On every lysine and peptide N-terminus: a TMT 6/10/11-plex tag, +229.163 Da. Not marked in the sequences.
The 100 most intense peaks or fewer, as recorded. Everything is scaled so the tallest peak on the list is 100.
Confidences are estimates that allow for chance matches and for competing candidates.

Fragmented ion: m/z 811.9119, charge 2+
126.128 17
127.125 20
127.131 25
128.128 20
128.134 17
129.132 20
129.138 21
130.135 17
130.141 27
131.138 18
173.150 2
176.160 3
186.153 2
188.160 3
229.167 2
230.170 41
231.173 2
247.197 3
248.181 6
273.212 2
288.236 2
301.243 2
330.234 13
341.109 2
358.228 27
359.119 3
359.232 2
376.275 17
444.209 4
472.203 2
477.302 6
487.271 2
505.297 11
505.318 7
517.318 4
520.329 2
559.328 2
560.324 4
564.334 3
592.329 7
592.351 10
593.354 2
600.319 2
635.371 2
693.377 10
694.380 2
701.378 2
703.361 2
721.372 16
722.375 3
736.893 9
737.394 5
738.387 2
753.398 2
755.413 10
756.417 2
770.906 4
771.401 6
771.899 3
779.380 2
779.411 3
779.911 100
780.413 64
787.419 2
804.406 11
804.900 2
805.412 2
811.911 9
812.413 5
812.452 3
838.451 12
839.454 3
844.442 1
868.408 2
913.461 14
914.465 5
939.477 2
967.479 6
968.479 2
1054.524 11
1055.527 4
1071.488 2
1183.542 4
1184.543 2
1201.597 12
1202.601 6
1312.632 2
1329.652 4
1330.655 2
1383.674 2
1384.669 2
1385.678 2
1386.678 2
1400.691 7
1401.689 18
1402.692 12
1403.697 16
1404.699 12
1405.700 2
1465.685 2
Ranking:
1. QFSEM[Oxidation]YSEK, 0.99
Modifications: oxidation on M5 | Calculated mass: 1621.8064 Da | Error: +1.8 ppm | Cleavages seen: 8 of 8 | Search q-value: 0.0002 | Protein match: Eukaryotic translation elongation factor 2 (eEF2, P13060) | Species: Drosophila melanogaster | Residues the ladder does not order: none
Labelled peaks: y1 (376.275) | y2 (505.318) | y3 (592.351) | y4 (755.413) | b1 (358.228) | b2 (505.297) | b3 (592.329) | b4 (721.372) | b5 (868.408) | y4-NH3 (738.387) | y5-CH4SO (838.451) | y7-CH4SO (1054.524) | y8-CH4SO (1201.597) | b4-H2O (703.361) | b5-CH4SO (804.406) | b8-CH4SO (1183.542) | a1 (330.234) | a2 (477.302) | a3 (564.334) | a4 (693.377) | precursor-CH4SO++ (779.911) | precursor++ (811.911) | whole tag (230.170) | reporter (126.128) | reporter (127.125) | reporter (127.131) | reporter (128.128) | reporter (128.134) | reporter (129.132) | reporter (129.138) | reporter (130.135) | reporter (130.141) | reporter (131.138) | whole tag 13C (231.173) | b1 13C (359.232) | y3 13C (593.354) | a4 13C (694.380) | b4 13C (722.375) | y4 13C (756.417) | precursor-CH4SO++ 13C (780.413) | b5-CH4SO 13C (805.412) | precursor++ 13C (812.413) | y5-CH4SO 13C (839.454) | y7-CH4SO 13C (1055.527) | b8-CH4SO 13C (1184.543) | y8-CH4SO 13C (1202.601)

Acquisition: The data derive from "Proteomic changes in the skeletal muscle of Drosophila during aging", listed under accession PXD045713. Species sampled: Drosophila melanogaster. The sample: run type: fraction series; strain: w1118; material: thorax (skeletal muscle), male; mixed conditions: age 1 week and 8 weeks; fraction: 12. Cleaved with trypsin. Acquired on Orbitrap Fusion with HCD.